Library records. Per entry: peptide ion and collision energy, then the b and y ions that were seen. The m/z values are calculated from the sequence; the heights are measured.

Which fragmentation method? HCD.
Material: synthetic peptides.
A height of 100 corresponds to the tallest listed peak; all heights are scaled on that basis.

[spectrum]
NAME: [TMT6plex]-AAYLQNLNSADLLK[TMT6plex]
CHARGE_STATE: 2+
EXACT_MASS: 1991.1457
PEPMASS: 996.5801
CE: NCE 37
mass | INTENSITY | assignment
----- | ----- | -----
301.207 | 49 | b1+
372.244 | 75 | b2+
376.276 | 86 | y1+
489.360 | 35 | y2+
535.308 | 100 | b3+
602.444 | 67 | y3+
648.392 | 55 | b4+
717.471 | 21 | y4+
776.450 | 46 | b5+
788.508 | 15 | y5+
846.480 | 2 | y13++
875.540 | 23 | y6+
890.493 | 42 | b6+
989.583 | 27 | y7+
1003.577 | 20 | b7+
1102.667 | 14 | y8+
1117.620 | 13 | b8+
1204.652 | 6 | b9+
1216.710 | 19 | y9+
1275.689 | 5 | b10+
1344.768 | 11 | y10+
1390.716 | 22 | b11+
1457.853 | 9 | y11+
1503.800 | 7 | b12+
1616.885 | 6 | b13+
1620.916 | 4 | y12+
1691.953 | 4 | y13+

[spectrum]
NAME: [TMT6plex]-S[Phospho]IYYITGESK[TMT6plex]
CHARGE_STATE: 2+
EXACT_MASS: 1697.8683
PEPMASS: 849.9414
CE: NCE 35
mass | INTENSITY | assignment
----- | ----- | -----
376.276 | 44 | y1+
397.169 | 53 | b1+
463.308 | 68 | y2+
510.253 | 2 | b2+
592.350 | 17 | y3+
649.372 | 65 | y4+
673.316 | 16 | b3+
750.419 | 100 | y5+
836.379 | 19 | b4+
863.504 | 54 | y6+
949.463 | 6 | b5+
1026.567 | 40 | y7+
1189.630 | 32 | y8+
1302.714 | 15 | y9+

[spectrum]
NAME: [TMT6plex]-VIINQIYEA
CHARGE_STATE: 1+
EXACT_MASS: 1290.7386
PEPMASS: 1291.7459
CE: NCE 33
mass | INTENSITY | assignment
----- | ----- | -----
329.239 | 74 | b1+
382.161 | 1 | y3+
442.323 | 100 | b2+
555.407 | 59 | b3+
669.450 | 48 | b4+
797.508 | 91 | b5+
910.592 | 42 | b6+
1073.656 | 15 | b7+
1202.698 | 11 | b8+

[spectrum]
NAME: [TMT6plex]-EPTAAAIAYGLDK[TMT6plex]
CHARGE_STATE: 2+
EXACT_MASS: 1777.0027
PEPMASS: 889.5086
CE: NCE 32
mass | INTENSITY | assignment
----- | ----- | -----
359.213 | 100 | b1+
376.276 | 70 | y1+
456.266 | 4 | b2+
491.303 | 13 | y2+
557.313 | 7 | b3+
604.387 | 6 | y3+
628.350 | 13 | b4+
661.408 | 25 | y4+
699.387 | 18 | b5+
710.406 | 6 | y12++
770.425 | 22 | b6+
824.472 | 20 | y5+
883.509 | 21 | b7+
895.509 | 33 | y6+
954.546 | 14 | b8+
1008.593 | 12 | y7+
1079.630 | 11 | y8+
1117.609 | 5 | b9+
1150.667 | 7 | y9+
1174.631 | 2 | b10+
1221.704 | 2 | y10+
1287.715 | 2 | b11+
1322.752 | 1 | y11+
1402.742 | 6 | b12+
1419.804 | 16 | y12+

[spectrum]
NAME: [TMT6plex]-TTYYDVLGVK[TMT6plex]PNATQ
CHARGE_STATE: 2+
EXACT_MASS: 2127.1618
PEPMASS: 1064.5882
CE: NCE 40
mass | INTENSITY | assignment
----- | ----- | -----
147.076 | 5 | y1+
248.124 | 5 | y2+
319.161 | 1 | y3+
331.218 | 40 | b1+
432.266 | 40 | b2+
530.257 | 11 | y5+
595.329 | 29 | b3+
758.392 | 12 | b4+
799.963 | 8 | b10++
873.419 | 100 | b5+
887.515 | 12 | y6+
905.511 | 4 | b12++
972.488 | 24 | b6+
986.583 | 2 | y7+
1043.605 | 4 | y8+
1085.572 | 13 | b7+
1142.593 | 21 | b8+
1156.689 | 2 | y9+
1241.661 | 8 | b9+
1255.757 | 1 | y10+

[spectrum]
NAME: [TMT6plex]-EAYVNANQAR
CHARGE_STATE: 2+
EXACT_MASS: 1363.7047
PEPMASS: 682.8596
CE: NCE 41
mass | INTENSITY | assignment
----- | ----- | -----
175.119 | 62 | y1+
246.156 | 12 | y2+
359.213 | 58 | b1+
374.215 | 19 | y3+
430.250 | 59 | b2+
488.258 | 7 | y4+
559.295 | 14 | y5+
593.313 | 100 | b3+
673.338 | 15 | y6+
692.382 | 53 | b4+
772.406 | 16 | y7+
806.425 | 43 | b5+
877.462 | 19 | b6+
935.469 | 14 | y8+
991.505 | 14 | b7+
1006.506 | 34 | y9+
1119.563 | 4 | b8+

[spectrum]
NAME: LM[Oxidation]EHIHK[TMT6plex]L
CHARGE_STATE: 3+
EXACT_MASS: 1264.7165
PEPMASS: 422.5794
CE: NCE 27
mass | INTENSITY | assignment
----- | ----- | -----
132.102 | 3 | y1+
261.127 | 6 | b2+
313.713 | 17 | y3++
389.189 | 8 | b6++
438.784 | 17 | y5++
489.360 | 24 | y2+
503.306 | 50 | y6++
527.228 | 10 | b4+
576.823 | 100 | y7++
626.419 | 29 | y3+
739.503 | 7 | y4+

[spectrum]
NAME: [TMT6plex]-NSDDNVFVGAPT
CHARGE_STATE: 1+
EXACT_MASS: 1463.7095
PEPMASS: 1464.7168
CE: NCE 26
mass | INTENSITY | assignment
----- | ----- | -----
344.213 | 2 | b1+
431.245 | 1 | b2+
546.272 | 8 | b3+
661.299 | 20 | b4+
775.342 | 10 | b5+
874.410 | 35 | b6+
1021.479 | 45 | b7+
1120.547 | 68 | b8+
1121.511 | 1 | y11+
1177.569 | 31 | b9+
1248.606 | 100 | b10+
1345.659 | 2 | b11+

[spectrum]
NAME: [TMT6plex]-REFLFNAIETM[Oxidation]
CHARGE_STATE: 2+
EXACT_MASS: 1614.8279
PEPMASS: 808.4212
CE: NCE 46
mass | INTENSITY | assignment
----- | ----- | -----
166.053 | 45 | y1+
267.101 | 17 | y2+
386.271 | 12 | b1+
461.771 | 26 | b5++
515.314 | 8 | b2+
518.792 | 100 | b6++
554.311 | 15 | b7++
610.853 | 1 | b8++
662.382 | 10 | b3+
675.374 | 1 | b9++
775.466 | 18 | b4+
922.535 | 19 | b5+
1036.578 | 44 | b6+
1107.615 | 11 | b7+

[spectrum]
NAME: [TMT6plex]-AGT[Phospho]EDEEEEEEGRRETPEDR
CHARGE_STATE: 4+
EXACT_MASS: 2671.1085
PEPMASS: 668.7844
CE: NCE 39
mass | INTENSITY | assignment
----- | ----- | -----
175.119 | 100 | y1+
258.624 | 4 | y4++
290.146 | 50 | y2+
301.207 | 11 | b1+
358.229 | 17 | b2+
372.523 | 17 | y9+++
415.537 | 17 | y10+++
458.552 | 18 | y11+++
501.566 | 17 | y12+++
516.241 | 17 | y4+
544.580 | 33 | y13+++
558.281 | 7 | y9++
587.594 | 15 | y14+++
617.289 | 12 | y5+
630.608 | 37 | y15+++
687.324 | 8 | y11++
711.965 | 8 | y17+++
746.332 | 8 | y6+
783.312 | 11 | b5+
794.997 | 7 | b18+++
816.366 | 5 | y13++

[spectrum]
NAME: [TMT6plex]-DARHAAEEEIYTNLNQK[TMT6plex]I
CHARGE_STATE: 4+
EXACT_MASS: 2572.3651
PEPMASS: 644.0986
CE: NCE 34
mass | INTENSITY | assignment
----- | ----- | -----
132.102 | 2 | y1+
345.197 | 8 | b1+
366.234 | 1 | y4++
413.537 | 2 | b9+++
489.360 | 27 | y2+
490.759 | 6 | b7++
539.269 | 2 | b12+++
555.281 | 10 | b8++
614.978 | 6 | b14+++
617.418 | 19 | y3+
619.802 | 100 | b9++
676.344 | 84 | b10++
695.678 | 1 | b16+++
731.461 | 24 | y4+
757.875 | 30 | b11++
808.399 | 9 | b12++
844.545 | 3 | y5+
865.421 | 27 | b13++
921.963 | 2 | b14++
958.588 | 2 | y6+
978.984 | 1 | b15++
1238.596 | 2 | b9+
1351.680 | 1 | b10+

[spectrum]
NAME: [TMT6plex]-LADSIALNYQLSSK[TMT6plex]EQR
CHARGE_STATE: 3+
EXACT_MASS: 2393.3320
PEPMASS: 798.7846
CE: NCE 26
mass | INTENSITY | assignment
----- | ----- | -----
303.178 | 100 | y2+
529.318 | 100 | b3+
933.518 | 100 | y14++
1046.588 | 100 | b15++